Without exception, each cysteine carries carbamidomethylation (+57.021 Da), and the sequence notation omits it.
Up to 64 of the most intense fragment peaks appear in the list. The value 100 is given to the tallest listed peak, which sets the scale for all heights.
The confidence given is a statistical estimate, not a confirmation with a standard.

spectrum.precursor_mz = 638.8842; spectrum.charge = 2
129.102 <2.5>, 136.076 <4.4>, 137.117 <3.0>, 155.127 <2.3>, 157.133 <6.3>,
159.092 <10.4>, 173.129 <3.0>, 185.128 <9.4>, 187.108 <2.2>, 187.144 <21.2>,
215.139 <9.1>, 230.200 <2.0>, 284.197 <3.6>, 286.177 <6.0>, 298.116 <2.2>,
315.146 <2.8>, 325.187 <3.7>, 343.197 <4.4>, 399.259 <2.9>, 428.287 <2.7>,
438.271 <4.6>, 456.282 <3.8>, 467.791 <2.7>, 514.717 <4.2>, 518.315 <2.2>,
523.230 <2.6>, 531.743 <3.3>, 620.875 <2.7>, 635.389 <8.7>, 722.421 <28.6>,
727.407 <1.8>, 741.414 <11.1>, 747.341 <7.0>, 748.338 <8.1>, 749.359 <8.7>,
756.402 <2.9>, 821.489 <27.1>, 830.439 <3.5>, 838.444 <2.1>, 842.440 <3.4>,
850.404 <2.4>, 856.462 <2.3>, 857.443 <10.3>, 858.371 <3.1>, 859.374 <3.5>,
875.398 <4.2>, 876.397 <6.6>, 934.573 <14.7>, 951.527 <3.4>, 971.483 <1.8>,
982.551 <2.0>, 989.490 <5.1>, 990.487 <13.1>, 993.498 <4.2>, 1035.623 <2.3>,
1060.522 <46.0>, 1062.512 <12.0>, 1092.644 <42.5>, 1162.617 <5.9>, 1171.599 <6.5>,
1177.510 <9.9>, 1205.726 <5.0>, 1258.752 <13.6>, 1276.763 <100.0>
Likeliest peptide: ALGTLVSHVTLR[+10.0083] - 0.99
Mods: a heavy SILAC label on R12 | Mass error: +0.0 ppm | Bond coverage: 9 of 11 | From protein: Stalled ribosome sensor GCN1 (GCN1, Q92616) | Protein's organism: Homo sapiens | Precursor neutral mass: 1275.754 Da
Identified fragments: 157.133 (a2) | 185.128 (b2) | 325.187 (b4-H2O) | 343.197 (b4) | 399.259 (y3) | 428.287 (a5) | 438.271 (b5-H2O) | 456.282 (b5) | 467.791 (y8++) | 518.315 (y9++) | 635.389 (y5) | 722.421 (y6) | 821.489 (y7) | 934.573 (y8) | 1035.623 (y9) | 1092.644 (b11) | 1205.726 (y11) | 1276.763 (p)

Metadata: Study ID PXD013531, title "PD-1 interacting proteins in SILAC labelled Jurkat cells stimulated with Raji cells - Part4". Sample from Homo sapiens. Experimental condition: strain: Jurkat T cells with heavy-labelled Raji B cells; material: PD-1-OST affinity-purified complexes from cell lysate; extract: Strep-Tactin affinity purification. The proteins were cleaved with trypsin. Acquired on Orbitrap Fusion Lumos. The peak lists were processed by MaxQuant, which moves fragments of known charge to their 1+ m/z.